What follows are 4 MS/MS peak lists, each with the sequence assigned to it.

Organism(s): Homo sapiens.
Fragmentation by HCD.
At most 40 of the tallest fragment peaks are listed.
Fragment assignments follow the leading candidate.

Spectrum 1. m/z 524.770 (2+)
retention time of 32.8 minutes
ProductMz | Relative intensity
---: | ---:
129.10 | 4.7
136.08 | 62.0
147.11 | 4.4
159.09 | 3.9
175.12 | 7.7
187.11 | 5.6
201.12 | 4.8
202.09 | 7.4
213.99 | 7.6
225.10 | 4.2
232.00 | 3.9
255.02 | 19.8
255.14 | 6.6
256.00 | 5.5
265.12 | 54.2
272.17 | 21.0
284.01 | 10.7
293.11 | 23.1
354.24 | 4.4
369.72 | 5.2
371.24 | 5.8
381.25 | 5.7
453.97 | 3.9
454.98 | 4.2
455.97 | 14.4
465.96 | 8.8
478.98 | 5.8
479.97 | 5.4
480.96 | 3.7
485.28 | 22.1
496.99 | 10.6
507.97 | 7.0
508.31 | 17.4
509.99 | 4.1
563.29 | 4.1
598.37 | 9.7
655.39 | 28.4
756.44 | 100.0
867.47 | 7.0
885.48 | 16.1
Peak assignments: 175.12 -> y1, 272.17 -> y2, 371.24 -> y3, 485.28 -> y4, 598.37 -> y5, 655.39 -> y6, 756.44 -> y7, 885.48 -> y8, 293.11 -> b2, 255.14 -> y2-17, 369.72 -> y7-18^2+, 867.47 -> y8-18, 265.12 -> a2, 136.08 -> immonium Y
Candidates: {"YETGLNVPR": "90%"}

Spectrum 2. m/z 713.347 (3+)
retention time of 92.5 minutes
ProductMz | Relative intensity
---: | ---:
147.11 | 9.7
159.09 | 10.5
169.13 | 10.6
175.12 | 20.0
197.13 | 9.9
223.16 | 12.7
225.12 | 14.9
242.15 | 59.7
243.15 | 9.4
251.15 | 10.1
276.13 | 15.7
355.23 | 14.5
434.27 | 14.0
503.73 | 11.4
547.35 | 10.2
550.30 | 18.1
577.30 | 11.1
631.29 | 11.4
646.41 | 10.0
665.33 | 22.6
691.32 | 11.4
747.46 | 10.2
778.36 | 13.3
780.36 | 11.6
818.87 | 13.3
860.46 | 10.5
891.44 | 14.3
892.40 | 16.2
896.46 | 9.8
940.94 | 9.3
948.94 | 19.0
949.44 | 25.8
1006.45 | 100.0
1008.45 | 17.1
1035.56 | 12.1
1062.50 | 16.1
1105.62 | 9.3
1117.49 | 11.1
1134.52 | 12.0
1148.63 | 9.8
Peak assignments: 175.12 -> y1, 550.30 -> y4, 665.33 -> y5, 780.36 -> y6, 1006.45 -> y8, 503.73 -> y8^2+, 1134.52 -> y9, 818.87 -> y13^2+, 892.40 -> y14^2+, 948.94 -> y15^2+, 242.15 -> b2, 355.23 -> b3, 1117.49 -> y9-17, 225.12 -> b2-17, 949.44 -> y15^2+ isotope
Candidates: {"LQLFMENKQPEDDLFDR": "99%"}

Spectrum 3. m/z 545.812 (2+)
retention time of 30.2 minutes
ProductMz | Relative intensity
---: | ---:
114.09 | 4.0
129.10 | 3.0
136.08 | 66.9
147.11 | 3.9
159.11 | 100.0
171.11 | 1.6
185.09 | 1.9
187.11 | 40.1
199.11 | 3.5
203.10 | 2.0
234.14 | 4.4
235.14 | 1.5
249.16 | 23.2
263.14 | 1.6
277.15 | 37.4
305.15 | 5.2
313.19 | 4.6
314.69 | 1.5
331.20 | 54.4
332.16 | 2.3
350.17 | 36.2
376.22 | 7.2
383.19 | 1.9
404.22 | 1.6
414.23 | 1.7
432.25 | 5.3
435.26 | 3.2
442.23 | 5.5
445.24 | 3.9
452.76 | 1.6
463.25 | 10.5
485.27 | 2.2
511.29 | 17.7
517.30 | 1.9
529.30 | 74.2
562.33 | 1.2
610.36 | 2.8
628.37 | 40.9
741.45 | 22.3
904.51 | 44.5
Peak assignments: 147.11 -> y1, 234.14 -> y2, 331.20 -> y3, 432.25 -> y4, 529.30 -> y5, 628.37 -> y6, 314.69 -> y6^2+, 741.45 -> y7, 904.51 -> y8, 452.76 -> y8^2+, 187.11 -> b2, 350.17 -> b3, 463.25 -> b4, 562.33 -> b5, 129.10 -> y1-18, 313.19 -> y3-18, 414.23 -> y4-18, 511.29 -> y5-18, 610.36 -> y6-18, 332.16 -> b3-18, 445.24 -> b4-18, 159.11 -> a2, 435.26 -> a4, 171.11 -> internal-PT-28, 185.09 -> internal-PS, 199.11 -> internal-PT, 235.14 -> internal-VY-28, 249.16 -> internal-YL-28, 263.14 -> internal-VY, 277.15 -> internal-YL, 376.22 -> internal-VYL, 383.19 -> internal-PTPS, 136.08 -> immonium Y
Candidates: {"SVYLVPTPSK": "99%"}

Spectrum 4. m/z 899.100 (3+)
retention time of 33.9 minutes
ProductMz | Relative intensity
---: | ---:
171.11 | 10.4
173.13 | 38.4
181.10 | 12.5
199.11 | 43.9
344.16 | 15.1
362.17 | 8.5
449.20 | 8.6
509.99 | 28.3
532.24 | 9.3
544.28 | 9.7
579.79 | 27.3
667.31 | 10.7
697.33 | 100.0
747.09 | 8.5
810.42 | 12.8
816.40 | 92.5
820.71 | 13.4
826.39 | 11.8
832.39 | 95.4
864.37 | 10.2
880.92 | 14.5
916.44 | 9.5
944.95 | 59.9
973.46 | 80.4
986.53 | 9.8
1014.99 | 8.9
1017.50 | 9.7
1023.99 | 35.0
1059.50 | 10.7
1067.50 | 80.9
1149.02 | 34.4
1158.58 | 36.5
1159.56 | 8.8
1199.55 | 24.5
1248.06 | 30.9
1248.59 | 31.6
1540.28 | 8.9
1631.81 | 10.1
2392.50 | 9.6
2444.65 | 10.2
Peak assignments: 697.33 -> y7, 810.42 -> y8, 1158.58 -> y12, 579.79 -> y12^2+, 1631.81 -> y17, 816.40 -> y17^2+, 880.92 -> y18^2+, 916.44 -> y19^2+, 944.95 -> y20^2+, 973.46 -> y21^2+, 1023.99 -> y22^2+, 1067.50 -> y23^2+, 1149.02 -> y24^2+, 1199.55 -> y25^2+, 1248.06 -> y26^2+, 832.39 -> y26^3+, 1014.99 -> y22-18^2+, 544.28 -> b5-18, 173.13 -> a2, 171.11 -> internal-PT-28, 181.10 -> internal-PT-18, 199.11 -> internal-PT, 344.16 -> internal-PTY-18, 362.17 -> internal-PTY, 449.20 -> internal-PTYS
Candidates: {"SLPTYSTGGAEPTTSSPGGHLPSHGSGR": "90%"}